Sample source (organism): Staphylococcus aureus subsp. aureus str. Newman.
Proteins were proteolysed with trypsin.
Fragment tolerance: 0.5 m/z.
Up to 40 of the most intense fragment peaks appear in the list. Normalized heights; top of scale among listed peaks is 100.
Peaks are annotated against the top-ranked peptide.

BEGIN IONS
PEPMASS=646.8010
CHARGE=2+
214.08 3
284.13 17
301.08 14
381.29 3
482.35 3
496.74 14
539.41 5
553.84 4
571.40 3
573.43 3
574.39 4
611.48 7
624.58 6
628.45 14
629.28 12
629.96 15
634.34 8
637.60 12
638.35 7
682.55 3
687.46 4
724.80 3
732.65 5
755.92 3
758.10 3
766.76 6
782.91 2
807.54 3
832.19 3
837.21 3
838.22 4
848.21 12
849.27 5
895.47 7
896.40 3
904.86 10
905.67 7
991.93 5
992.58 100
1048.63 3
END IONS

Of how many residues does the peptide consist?
It contains 10 residues.

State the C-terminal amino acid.
K = lysine.

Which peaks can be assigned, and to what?
y4	482.35
y8	992.58
y8++	496.74
y9++ +N	553.84
b2 +WN	301.08
y5-NH3	628.45
b2-NH3	284.13
p-H2O++	637.60

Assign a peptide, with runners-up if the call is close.
WNPYSYTYAK - 99%